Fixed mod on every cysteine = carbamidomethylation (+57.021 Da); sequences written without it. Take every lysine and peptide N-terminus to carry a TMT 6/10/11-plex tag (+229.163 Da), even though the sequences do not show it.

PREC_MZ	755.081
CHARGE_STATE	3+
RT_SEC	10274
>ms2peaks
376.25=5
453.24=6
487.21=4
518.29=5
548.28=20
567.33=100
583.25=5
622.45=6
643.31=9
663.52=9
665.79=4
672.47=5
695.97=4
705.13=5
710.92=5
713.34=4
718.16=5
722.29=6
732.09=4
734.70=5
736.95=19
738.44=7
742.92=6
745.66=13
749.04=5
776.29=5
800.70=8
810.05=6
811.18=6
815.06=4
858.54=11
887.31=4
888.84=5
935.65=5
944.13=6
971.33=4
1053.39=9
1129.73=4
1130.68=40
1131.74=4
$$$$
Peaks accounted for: 376.25 (y1 +K), 548.28 (y3 +TA), 663.52 (y4 +D), 1130.68 (y9), 487.21 (b2 +QE), 453.24 (b5++ +FDR), 567.33 (b7++ +LD), 858.54 (b13++ or y6-NH3), 1131.74 (y9 isotope)
Proposed sequence: QEFDRLDPSAVLDTAK - 99%
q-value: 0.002; Organism: Rattus norvegicus; Measured neutral mass: 2262.221 Da

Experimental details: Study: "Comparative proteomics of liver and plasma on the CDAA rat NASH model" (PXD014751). The origin of the sample is Rattus norvegicus. Experimental condition: strain: Han Wistar (RjHan:WI); time: 12 weeks on diet; diet: CDAA and CSAA animals mixed in one TMT plex. Protease for the digest: trypsin. How were the spectra acquired? On Orbitrap Fusion Lumos, using CID. Fragment masses are of low resolution, good to about 0.5 m/z.